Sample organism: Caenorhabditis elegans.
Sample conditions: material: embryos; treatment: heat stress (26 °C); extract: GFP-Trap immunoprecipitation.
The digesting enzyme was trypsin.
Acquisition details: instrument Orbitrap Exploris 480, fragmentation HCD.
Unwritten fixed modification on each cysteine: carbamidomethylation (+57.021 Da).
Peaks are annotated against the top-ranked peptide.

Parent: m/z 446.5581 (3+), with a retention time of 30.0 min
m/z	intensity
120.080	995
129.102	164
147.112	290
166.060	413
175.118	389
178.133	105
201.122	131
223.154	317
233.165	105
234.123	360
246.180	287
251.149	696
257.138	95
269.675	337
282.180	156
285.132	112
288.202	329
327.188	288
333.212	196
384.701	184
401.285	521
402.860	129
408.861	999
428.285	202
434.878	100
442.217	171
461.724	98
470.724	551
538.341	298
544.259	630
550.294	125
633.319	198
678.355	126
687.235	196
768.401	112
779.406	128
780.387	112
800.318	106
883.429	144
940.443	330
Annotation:
120.080	imm(F)
175.118	y1
223.154	a2
251.149	b2
257.138	int HF-CO
269.675	y4^2
285.132	int HF
288.202	y2
327.188	y5^2
384.701	y6^2
401.285	y3
408.861	y10^3
442.217	y7^2
461.724	y8-H2O^2
470.724	y8^2
538.341	y4
544.259	y9^2
768.401	y6
800.318	b7
883.429	y7
940.443	y8
ID: LHFGDDDHLIR (confident)
Modifications: none
Chemical formula: C59H88N18O18
Calculated mass: 1336.6524 Da
Mass error: +0.1 ppm
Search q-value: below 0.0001
From protein: VPS35 endosomal protein sorting factor-like (CELE_F26G1.1, Q19833)
Species: Caenorhabditis elegans
Order not fixed by the main ion series: none